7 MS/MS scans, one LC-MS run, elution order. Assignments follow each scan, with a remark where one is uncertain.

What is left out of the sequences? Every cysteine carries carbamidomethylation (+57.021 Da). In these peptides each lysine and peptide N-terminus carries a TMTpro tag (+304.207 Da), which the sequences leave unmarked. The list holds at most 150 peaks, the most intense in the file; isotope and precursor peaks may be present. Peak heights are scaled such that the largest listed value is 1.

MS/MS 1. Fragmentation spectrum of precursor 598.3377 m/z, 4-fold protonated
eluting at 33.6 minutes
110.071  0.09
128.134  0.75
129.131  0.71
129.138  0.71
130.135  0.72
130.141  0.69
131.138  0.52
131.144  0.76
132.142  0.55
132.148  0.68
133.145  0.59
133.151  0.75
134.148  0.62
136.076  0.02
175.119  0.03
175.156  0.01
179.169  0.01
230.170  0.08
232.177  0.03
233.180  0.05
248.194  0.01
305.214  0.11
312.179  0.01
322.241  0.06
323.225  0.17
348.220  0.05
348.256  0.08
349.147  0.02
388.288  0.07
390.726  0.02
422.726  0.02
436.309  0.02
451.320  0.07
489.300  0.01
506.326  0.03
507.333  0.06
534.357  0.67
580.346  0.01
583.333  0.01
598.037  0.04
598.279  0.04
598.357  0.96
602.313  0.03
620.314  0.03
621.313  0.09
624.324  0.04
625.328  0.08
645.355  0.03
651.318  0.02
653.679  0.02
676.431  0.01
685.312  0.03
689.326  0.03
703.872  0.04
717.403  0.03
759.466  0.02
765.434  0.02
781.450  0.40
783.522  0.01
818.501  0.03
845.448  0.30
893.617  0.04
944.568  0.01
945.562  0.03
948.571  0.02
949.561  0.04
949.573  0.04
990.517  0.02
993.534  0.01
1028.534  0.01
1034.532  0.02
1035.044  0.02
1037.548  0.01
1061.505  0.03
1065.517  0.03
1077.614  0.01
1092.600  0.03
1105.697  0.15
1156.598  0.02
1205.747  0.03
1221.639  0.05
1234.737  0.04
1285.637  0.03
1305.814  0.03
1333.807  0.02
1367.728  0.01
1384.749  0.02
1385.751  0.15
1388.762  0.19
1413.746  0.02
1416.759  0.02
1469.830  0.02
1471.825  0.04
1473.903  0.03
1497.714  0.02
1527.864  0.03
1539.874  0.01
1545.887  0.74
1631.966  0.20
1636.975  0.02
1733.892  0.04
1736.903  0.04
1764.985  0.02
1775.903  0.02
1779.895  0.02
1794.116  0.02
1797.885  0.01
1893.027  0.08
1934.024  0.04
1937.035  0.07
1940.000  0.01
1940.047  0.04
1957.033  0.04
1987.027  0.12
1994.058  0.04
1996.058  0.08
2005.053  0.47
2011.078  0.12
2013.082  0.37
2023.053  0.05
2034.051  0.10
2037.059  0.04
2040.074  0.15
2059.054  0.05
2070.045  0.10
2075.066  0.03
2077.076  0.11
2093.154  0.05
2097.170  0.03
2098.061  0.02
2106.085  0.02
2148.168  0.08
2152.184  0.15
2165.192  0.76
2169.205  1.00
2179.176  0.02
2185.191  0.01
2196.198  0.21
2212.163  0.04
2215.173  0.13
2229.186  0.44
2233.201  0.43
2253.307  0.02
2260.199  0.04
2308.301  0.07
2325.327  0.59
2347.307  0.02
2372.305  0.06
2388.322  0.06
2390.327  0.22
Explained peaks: none
Assignment: unassigned
Observed mass: 2389.322 Da

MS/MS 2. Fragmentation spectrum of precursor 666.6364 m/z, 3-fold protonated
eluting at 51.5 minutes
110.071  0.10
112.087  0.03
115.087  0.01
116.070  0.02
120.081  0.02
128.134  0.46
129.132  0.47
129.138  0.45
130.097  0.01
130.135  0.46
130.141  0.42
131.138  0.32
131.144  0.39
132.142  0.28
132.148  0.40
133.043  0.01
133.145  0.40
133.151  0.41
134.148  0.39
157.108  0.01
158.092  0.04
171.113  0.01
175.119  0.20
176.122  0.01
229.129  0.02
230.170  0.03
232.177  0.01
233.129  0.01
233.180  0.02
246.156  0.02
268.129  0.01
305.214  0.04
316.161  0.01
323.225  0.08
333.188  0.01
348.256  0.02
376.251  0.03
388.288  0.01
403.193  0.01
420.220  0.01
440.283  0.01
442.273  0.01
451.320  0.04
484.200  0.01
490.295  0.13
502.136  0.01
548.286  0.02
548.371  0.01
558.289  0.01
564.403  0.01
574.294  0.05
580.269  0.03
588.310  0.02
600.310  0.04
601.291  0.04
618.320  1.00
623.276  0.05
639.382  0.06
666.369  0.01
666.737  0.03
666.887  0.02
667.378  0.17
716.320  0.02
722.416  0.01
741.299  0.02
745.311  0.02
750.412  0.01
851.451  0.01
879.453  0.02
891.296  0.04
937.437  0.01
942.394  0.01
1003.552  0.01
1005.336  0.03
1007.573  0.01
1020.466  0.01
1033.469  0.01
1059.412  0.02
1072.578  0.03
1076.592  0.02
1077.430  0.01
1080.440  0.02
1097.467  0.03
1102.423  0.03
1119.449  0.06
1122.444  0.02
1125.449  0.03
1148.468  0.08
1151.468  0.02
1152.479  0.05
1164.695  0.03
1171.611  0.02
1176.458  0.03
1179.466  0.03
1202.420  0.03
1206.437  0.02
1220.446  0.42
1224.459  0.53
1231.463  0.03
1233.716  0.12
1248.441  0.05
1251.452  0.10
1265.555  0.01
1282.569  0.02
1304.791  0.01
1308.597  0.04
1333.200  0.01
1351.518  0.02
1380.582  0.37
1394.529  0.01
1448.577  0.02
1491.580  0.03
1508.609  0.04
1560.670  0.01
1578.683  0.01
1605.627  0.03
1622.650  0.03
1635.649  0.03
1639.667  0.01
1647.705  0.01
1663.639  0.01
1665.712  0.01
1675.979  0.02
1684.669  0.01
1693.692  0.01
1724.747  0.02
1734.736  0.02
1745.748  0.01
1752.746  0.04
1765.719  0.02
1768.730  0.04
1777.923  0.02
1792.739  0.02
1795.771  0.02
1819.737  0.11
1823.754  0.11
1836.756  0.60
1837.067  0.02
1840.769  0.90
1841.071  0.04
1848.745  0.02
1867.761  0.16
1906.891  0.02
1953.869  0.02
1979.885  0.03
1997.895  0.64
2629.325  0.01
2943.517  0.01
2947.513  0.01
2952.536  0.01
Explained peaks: 175.12: y1+ +R, 246.16: y2+ +A, 333.19: y3+ +S, 420.22: y4+ +S, 618.32: y6+ +PT, 937.44: y9+ +GFD, 1097.47: y10+ +C, 1508.61: y13+ +PYE(+21.98), 1622.65: y14+ +N, 376.25: b1+ +A, 490.30: b2+ +N, 750.41: b4+ +PY, 1265.56: b8+, 1380.58: b9+ +D, 1578.68: b11+ +PT, 1665.71: b12+ +S, 1752.75: b13+ +S, 157.11: y1-H2O+, 158.09: y1-NH3+, 229.13: y2-NH3+, 316.16: y3-NH3+, 403.19: y4-NH3+, 600.31: y6-H2O+, 601.29: y6-NH3+, 716.32: y7-NH3+, 1080.44: y10-NH3+, 1231.46: y11-NH3+, 1394.53: y12-NH3+, 1491.58: y13-NH3+, 1605.63: y14-NH3+, 1560.67: b11-H2O+, 1647.71: b12-H2O+, 1734.74: b13-H2O+, 348.26: a1+, 722.42: a4+, 1724.75: a13+, 1997.90: precursor+, 112.09: R-NH3 immonium, 120.08: F immonium, 133.04: C(cam) immonium, 305.21: tag ion, 128.13: reporter, 129.13: reporter, 129.14: reporter, 130.14: reporter, 130.14: reporter, 131.14: reporter, 131.14: reporter, 132.14: reporter, 132.15: reporter, 133.15: reporter, 133.15: reporter, 134.15: reporter, 176.12: y1+ isotope
Assignment: ANPYECGFDPTSSAR + a sodium ion in place of a proton (+21.982 Da) (site open)
Chance of being right: 0.90
Observed mass: 1996.887 Da

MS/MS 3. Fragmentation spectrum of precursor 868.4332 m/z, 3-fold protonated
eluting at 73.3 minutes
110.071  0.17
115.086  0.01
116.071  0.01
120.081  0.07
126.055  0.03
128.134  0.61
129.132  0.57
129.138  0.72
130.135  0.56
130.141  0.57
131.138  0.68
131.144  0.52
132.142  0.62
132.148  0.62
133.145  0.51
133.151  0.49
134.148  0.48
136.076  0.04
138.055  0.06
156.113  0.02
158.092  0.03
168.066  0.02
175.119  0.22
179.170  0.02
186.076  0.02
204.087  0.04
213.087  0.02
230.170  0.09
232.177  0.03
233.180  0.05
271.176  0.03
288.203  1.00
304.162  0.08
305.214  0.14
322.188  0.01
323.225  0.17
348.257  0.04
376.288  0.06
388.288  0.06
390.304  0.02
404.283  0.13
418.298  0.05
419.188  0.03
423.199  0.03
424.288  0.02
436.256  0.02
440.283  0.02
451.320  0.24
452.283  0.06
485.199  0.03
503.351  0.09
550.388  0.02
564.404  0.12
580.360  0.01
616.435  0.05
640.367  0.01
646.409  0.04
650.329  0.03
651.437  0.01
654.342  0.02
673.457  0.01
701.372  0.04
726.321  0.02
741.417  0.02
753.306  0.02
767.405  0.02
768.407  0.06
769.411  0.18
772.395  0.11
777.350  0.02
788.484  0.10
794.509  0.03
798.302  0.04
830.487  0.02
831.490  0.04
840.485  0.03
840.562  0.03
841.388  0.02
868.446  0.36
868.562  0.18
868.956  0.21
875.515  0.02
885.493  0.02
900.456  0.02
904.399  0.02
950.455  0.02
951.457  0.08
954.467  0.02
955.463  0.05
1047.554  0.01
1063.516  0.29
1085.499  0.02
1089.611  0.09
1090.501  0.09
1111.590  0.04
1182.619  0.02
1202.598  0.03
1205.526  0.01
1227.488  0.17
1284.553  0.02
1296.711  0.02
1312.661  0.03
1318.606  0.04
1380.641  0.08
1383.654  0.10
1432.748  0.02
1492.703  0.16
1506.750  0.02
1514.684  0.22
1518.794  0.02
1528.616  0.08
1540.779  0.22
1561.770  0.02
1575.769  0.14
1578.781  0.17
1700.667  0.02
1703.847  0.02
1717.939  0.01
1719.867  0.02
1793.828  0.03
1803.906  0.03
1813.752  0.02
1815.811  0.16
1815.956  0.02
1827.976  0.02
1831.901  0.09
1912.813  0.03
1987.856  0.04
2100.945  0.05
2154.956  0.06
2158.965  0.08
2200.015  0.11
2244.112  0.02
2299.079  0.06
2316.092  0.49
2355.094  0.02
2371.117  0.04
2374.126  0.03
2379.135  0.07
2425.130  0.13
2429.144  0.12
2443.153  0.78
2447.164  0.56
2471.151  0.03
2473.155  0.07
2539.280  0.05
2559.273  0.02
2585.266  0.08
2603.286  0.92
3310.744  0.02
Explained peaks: 175.12: y1+ +R, 288.20: y2+ +I, 772.40: y8+, 900.46: y9+ +Q, 1063.52: y10+ +Y, 1514.68: y15+, 1815.81: y18+ +SVD, 1987.86: y20+ +GD, 2100.95: y21+ +L, 2200.02: y22+ +V, 404.28: b1+ +V, 503.35: b2+ +V, 616.44: b3+ +L, 673.46: b4+ +G, 788.48: b5+ +D, 875.52: b6+ +S, 1089.61: b8+ +VD, 1540.78: b13+, 1703.85: b14+ +Y, 1831.90: b15+ +Q, 2316.09: b21+, 158.09: y1-NH3+, 271.18: y2-NH3+, 1284.55: y12-NH3+, 1912.81: y19-H2O+, 2299.08: b21-NH3+, 376.29: a1+, 1803.91: a15+, 2603.29: precursor+, 485.20: int. PSGGAD, 136.08: Y immonium, 305.21: tag ion, 128.13: reporter, 129.13: reporter, 129.14: reporter, 130.14: reporter, 130.14: reporter, 131.14: reporter, 131.14: reporter, 132.14: reporter, 132.15: reporter, 133.15: reporter, 133.15: reporter, 134.15: reporter
Assignment: VVLGDSVDGGVTDYQPSGGADIR plus a sodium ion in place of a proton (+21.982 Da), site not determined
Chance of being right: 0.90
Observed mass: 2602.278 Da

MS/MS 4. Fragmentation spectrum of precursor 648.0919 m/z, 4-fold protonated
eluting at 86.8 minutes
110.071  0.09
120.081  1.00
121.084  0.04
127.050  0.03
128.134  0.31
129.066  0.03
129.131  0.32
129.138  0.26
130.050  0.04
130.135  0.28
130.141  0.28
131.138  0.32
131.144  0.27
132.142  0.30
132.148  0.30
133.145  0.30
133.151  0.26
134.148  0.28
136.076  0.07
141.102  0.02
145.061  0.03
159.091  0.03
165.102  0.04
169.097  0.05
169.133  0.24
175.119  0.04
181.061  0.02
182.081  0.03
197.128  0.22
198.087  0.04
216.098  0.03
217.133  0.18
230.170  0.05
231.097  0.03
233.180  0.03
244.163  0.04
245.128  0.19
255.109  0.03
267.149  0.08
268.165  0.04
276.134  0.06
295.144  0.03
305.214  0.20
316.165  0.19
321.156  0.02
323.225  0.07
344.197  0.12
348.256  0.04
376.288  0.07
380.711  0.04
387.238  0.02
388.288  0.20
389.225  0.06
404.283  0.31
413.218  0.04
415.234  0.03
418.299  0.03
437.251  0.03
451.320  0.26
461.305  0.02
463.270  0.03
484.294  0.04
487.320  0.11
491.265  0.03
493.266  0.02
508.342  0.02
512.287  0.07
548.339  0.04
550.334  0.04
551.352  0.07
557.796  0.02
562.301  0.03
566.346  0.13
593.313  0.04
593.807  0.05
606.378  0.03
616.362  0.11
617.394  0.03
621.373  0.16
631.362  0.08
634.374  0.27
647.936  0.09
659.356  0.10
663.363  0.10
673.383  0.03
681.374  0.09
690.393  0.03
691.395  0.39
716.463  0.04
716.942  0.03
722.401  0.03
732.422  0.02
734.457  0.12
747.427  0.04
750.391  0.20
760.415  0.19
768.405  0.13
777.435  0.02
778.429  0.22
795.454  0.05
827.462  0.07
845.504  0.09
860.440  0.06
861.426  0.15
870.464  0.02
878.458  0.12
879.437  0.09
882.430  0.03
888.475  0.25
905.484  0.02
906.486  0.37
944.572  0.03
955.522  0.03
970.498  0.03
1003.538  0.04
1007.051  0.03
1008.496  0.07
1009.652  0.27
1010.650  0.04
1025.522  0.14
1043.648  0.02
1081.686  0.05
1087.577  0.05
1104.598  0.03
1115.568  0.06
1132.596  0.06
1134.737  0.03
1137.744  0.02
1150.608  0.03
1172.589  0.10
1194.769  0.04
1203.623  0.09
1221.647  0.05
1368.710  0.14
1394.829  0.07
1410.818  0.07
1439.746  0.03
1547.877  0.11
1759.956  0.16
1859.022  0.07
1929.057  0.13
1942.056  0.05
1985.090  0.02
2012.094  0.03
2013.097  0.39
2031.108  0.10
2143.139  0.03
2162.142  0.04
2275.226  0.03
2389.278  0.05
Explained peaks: none
Assignment: none found
Observed mass: 2588.338 Da

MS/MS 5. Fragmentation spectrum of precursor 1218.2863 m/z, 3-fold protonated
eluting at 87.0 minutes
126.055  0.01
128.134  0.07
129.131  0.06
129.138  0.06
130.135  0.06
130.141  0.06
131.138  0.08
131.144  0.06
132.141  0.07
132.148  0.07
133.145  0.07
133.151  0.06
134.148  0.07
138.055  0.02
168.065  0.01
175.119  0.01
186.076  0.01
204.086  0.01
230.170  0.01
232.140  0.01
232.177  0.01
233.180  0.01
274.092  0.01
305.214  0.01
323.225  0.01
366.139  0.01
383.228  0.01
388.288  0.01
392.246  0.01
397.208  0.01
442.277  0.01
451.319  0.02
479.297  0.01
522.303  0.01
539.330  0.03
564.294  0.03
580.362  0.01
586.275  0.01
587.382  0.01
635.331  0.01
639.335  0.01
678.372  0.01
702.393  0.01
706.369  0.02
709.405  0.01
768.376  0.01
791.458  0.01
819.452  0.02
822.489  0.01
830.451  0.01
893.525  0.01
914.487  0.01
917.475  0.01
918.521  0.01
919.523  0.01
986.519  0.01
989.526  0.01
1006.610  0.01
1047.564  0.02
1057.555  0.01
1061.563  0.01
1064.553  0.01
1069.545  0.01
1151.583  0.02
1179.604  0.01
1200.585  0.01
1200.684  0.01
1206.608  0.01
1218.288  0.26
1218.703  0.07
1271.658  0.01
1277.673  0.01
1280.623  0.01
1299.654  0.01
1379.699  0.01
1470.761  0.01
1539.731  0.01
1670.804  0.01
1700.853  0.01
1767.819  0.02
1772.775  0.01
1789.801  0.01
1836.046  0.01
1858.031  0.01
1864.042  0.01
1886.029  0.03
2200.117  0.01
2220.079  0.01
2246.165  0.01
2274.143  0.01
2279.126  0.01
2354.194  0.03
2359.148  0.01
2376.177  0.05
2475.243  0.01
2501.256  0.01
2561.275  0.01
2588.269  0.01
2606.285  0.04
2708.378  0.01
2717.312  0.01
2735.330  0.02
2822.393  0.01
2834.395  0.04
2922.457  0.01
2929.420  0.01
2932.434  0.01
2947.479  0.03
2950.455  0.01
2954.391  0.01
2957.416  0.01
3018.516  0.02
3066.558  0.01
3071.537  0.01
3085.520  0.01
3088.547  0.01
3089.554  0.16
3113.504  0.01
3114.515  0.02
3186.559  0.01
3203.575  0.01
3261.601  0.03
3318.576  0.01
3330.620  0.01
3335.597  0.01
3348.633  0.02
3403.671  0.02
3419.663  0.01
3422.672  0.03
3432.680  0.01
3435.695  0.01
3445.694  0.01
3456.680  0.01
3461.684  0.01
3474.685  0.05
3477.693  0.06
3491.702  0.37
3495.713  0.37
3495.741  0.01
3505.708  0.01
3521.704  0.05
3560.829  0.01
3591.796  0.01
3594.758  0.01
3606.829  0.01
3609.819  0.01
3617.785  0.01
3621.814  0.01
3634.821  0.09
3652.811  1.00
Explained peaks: none
Assignment: no confident match
Observed mass: 3651.837 Da

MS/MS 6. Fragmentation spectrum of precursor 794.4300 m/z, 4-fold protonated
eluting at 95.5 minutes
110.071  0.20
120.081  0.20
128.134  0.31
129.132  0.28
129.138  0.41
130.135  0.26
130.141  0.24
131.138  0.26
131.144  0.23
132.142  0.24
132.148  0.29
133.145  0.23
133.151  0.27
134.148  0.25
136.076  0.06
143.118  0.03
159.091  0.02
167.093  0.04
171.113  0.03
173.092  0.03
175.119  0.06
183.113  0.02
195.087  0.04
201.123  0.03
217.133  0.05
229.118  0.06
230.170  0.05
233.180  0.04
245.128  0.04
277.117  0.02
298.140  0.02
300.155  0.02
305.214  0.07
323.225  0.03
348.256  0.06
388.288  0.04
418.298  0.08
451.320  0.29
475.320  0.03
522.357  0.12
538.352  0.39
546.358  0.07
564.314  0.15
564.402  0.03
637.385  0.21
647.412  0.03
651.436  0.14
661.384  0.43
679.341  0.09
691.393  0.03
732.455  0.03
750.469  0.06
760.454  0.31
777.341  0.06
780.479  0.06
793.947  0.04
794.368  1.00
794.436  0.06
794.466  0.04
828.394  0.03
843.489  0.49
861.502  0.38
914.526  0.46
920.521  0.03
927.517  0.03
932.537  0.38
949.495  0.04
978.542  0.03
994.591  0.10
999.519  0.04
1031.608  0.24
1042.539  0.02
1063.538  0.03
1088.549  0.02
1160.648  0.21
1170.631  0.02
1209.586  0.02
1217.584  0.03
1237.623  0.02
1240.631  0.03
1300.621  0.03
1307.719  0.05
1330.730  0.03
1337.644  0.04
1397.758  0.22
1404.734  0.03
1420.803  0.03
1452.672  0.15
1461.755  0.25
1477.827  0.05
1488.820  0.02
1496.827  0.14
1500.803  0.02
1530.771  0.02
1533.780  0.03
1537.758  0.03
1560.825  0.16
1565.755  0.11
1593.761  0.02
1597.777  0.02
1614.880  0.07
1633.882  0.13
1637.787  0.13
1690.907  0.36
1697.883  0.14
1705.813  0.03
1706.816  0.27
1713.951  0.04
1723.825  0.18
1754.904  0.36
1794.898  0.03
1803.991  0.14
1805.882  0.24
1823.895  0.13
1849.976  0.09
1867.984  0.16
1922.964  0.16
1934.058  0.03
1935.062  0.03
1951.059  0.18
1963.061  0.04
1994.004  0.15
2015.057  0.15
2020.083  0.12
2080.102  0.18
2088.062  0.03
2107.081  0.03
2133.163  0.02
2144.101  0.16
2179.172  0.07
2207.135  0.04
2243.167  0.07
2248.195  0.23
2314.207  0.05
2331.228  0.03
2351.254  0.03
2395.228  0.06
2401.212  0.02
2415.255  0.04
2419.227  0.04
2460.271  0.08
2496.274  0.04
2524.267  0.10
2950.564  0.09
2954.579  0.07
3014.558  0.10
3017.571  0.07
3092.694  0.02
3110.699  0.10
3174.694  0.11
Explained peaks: none
Assignment: no confident match
Observed mass: 3173.691 Da

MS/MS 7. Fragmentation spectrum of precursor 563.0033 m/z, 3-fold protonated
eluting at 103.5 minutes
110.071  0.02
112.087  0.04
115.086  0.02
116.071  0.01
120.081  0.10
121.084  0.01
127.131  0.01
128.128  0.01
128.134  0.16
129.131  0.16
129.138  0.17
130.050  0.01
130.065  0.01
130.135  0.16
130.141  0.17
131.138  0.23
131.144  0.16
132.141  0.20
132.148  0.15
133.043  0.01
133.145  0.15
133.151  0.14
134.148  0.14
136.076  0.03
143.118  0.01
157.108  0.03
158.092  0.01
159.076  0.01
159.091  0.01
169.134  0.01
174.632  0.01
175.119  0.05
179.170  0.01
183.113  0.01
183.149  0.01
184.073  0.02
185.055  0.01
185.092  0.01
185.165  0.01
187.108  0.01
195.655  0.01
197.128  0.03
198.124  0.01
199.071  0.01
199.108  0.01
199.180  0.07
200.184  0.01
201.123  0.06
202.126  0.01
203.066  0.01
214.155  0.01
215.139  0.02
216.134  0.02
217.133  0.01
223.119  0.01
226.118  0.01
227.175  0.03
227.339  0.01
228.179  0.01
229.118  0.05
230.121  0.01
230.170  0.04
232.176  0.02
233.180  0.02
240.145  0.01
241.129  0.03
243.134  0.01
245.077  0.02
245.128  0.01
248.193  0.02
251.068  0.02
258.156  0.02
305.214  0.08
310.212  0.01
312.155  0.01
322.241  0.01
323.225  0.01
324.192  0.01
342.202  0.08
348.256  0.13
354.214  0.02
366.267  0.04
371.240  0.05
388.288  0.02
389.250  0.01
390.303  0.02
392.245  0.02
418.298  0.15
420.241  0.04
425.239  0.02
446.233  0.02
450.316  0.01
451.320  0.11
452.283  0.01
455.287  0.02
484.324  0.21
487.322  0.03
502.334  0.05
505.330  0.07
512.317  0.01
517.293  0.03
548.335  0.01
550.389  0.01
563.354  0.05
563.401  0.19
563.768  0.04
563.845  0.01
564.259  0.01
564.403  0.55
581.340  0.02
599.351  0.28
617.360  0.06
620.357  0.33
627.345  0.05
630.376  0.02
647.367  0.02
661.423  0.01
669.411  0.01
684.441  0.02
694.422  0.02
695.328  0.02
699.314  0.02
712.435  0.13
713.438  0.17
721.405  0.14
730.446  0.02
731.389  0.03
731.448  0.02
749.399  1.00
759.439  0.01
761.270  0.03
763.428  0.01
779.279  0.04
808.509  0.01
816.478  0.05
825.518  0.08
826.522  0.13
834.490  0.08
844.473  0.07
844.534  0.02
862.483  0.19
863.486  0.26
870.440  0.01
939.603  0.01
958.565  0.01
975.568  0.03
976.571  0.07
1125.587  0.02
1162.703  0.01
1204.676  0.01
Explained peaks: none
Assignment: unassigned
Observed mass: 1685.988 Da

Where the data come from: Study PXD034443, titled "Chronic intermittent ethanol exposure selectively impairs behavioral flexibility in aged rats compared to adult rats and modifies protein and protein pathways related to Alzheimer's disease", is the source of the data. Sample organism: Rattus norvegicus. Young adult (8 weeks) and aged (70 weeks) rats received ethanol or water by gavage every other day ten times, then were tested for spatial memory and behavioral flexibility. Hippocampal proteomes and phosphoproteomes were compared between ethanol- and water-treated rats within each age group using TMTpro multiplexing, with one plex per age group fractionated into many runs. Conditions of this sample: material: hippocampus; time: aged (70 weeks old at start); tmt mix: ethanol gavage and water gavage rats; fraction: 17. Digestion enzyme: trypsin. The mass spectrometer used for acquisition was Q Exactive HF.